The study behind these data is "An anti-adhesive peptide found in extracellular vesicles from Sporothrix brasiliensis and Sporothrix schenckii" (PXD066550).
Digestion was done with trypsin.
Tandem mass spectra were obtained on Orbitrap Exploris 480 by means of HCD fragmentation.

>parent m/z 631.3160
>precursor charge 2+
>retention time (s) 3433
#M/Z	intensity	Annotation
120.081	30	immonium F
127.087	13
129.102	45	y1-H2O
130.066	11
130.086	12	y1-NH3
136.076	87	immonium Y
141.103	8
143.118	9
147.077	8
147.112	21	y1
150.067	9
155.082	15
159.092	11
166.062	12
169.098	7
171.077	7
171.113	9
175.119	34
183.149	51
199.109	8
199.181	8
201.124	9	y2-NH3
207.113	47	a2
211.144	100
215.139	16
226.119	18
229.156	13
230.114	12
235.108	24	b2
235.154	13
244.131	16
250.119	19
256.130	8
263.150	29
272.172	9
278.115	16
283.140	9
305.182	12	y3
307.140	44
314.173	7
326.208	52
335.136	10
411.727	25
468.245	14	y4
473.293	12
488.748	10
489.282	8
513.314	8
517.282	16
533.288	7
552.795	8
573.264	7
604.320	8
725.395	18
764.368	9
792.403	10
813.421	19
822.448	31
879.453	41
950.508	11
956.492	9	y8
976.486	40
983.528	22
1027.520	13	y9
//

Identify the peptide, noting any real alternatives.
AYANNFLYSAK
Reliability: near certain
Not ruled out: none in contention

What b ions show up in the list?
b2.